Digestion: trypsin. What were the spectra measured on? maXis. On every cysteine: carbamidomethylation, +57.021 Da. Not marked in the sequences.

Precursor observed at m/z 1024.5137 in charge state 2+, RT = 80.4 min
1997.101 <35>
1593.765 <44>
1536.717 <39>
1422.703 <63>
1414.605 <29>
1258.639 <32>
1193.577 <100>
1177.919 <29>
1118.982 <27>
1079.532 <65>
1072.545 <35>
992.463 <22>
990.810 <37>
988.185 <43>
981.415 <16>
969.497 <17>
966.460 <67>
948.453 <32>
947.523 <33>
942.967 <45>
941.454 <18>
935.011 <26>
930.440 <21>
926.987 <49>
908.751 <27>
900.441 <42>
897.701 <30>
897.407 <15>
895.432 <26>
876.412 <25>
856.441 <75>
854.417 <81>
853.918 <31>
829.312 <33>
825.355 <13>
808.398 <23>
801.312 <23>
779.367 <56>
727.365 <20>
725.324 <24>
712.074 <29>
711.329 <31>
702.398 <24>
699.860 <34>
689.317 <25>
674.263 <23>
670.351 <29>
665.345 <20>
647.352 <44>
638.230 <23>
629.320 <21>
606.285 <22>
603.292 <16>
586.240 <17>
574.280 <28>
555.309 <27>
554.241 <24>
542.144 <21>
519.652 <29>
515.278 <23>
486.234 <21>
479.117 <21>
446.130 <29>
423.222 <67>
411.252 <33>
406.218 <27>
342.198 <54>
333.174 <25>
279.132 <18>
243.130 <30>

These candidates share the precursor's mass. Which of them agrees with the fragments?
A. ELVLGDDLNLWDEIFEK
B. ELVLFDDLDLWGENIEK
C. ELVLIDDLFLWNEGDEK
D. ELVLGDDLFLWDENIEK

Final answer: A, ELVLGDDLNLWDEIFEK.

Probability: 99%
Explained peaks:
| m/z | ion |
|---|---|
| 243.130 | b2 |
| 342.198 | b3 |
| 423.222 | y3 |
| 647.352 | y5-H2O |
| 665.345 | y5 |
| 853.918 | y14^2+ |
| 948.453 | y7-H2O |
| 966.460 | y7 |
| 969.497 | b9 |
| 1079.532 | y8 |
| 1193.577 | y9 |
| 1536.717 | y12 |
| 1593.765 | y13 |